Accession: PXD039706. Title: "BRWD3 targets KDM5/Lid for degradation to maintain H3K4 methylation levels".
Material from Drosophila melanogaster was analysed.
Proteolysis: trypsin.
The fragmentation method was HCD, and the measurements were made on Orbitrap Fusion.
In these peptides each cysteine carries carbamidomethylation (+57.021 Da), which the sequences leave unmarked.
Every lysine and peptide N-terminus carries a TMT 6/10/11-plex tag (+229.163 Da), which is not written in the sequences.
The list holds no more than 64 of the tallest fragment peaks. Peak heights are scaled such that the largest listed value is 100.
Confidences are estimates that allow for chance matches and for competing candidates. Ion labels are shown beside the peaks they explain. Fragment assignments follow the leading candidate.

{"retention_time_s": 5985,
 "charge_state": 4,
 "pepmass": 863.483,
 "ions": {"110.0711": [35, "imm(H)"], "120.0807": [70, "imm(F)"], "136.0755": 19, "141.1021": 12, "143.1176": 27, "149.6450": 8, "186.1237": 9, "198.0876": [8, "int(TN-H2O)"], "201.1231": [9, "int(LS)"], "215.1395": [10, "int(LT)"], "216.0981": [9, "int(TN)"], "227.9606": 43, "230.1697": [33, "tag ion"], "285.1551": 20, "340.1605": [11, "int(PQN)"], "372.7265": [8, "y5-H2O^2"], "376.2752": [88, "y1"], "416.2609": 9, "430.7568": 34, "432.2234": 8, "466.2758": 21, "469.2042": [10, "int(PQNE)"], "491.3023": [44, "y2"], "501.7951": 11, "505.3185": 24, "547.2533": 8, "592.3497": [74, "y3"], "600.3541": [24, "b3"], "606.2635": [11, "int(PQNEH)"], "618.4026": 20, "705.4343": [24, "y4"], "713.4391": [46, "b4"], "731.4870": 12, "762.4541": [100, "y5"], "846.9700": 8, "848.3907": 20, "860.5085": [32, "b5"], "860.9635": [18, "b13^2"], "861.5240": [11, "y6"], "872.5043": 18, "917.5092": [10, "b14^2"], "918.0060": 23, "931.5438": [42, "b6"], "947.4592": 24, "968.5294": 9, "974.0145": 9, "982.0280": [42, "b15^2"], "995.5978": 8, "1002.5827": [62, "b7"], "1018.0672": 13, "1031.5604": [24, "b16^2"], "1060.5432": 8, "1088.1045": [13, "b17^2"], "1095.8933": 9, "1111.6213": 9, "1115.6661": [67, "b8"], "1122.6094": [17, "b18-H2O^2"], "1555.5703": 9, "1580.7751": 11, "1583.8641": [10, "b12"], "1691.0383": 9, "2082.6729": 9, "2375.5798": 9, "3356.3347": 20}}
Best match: LEQLFAALPQNEHLEVLSLTNVGLTDK (high, 99%)
Modifications: only the fixed ones; Chemical formula: C150[13C]8H258N36[15N]2O47; Matched intensity: 66%; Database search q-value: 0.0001